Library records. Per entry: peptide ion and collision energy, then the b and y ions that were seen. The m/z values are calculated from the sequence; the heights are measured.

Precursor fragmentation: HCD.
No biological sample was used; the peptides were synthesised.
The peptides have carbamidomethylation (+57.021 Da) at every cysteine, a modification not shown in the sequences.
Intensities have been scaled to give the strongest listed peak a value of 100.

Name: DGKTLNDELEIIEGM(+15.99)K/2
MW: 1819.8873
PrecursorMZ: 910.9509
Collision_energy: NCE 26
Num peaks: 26
147.113 13 y1
294.148 11 y2
301.151 51 b3
351.170 69 y3
402.198 62 b4
480.212 86 y4
515.282 57 b5
593.296 72 y5
629.325 21 b6
706.380 41 y6
744.352 34 b7
824.927 41 y14²⁺
835.423 45 y7
853.438 100 y15²⁺
873.395 17 b8
948.507 31 y8
986.479 21 b9
1077.550 42 y9
1115.521 29 b10
1192.577 37 y10
1228.606 36 b11
1306.620 76 y11
1341.690 27 b12
1419.704 42 y12
1470.732 23 b13
1520.751 44 y13

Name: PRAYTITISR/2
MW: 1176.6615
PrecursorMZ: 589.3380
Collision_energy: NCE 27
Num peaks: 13
175.119 78 y1
254.161 84 b2
325.198 9 b3
375.235 8 y3
402.224 9 b7²⁺
488.262 11 b4
540.812 18 y9²⁺
702.393 16 b6
803.441 29 b7
853.478 21 y7
916.525 39 b8
924.515 100 y8
1003.557 43 b9

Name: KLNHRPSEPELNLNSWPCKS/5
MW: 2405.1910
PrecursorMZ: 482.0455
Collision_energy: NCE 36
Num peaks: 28
106.050 38 y1
165.101 2 b4³⁺
217.135 2 b5³⁺
234.145 20 y2
242.186 9 b2
246.118 23 y4²⁺
247.148 5 b4²⁺
321.510 3 b8³⁺
339.157 3 y5²⁺
353.861 8 b9³⁺
356.229 3 b3
394.175 14 y3
417.241 3 b7²⁺
481.762 100 b8²⁺
491.228 76 y4
510.279 3 b13³⁺
530.288 19 b9²⁺
553.258 4 y9²⁺
594.810 69 b10²⁺
649.389 3 b5
651.352 21 b11²⁺
674.322 3 y11²⁺
677.308 4 y5
708.373 32 b12²⁺
764.340 4 y6
764.915 5 b13²⁺
878.383 3 y7
962.517 3 b8